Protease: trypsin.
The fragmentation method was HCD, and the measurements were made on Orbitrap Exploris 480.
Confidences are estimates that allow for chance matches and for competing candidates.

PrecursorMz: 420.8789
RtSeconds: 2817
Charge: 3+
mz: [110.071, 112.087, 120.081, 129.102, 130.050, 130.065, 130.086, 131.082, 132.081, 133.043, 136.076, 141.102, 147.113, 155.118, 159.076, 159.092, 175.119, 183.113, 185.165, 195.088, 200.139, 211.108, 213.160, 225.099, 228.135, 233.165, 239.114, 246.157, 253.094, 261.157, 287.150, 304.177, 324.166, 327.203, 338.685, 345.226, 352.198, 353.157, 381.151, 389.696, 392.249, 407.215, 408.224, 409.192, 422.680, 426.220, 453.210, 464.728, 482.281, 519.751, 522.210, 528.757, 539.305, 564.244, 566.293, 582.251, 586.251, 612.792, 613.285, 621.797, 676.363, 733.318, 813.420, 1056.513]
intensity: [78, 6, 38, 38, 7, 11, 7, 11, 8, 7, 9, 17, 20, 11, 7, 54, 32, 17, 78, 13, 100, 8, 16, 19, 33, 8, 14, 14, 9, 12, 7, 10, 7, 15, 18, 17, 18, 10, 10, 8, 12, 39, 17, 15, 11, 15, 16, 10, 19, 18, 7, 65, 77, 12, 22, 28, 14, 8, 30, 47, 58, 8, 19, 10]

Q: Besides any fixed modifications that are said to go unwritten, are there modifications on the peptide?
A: Negative.

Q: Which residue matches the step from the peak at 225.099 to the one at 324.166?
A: The gap amounts to 99.067; the matching residue is valine (V) at residue mass 99.068.

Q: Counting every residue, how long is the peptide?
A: Residues: 11.

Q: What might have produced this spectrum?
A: HSVEEISAFNK, secure, 99%

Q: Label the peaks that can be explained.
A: {"147.113": "y1", "261.157": "y2", "131.082": "y2²⁺", "408.224": "y3", "566.293": "y5", "225.099": "b2", "324.166": "b3", "453.210": "b4", "582.251": "b5", "129.102": "y1-H2O", "130.086": "y1-NH3", "564.244": "b5-H2O", "110.071": "imm. H", "120.081": "imm. F"}
Another precursor seems to contribute: VINIWGADHHGHVAR (4+, m/z 421.22): y1 175.119, b2 213.160, y2 246.157, b3 327.203, y3 345.226, y4 482.281, y5 539.305, y6 676.363, y7 813.420, y10 1056.513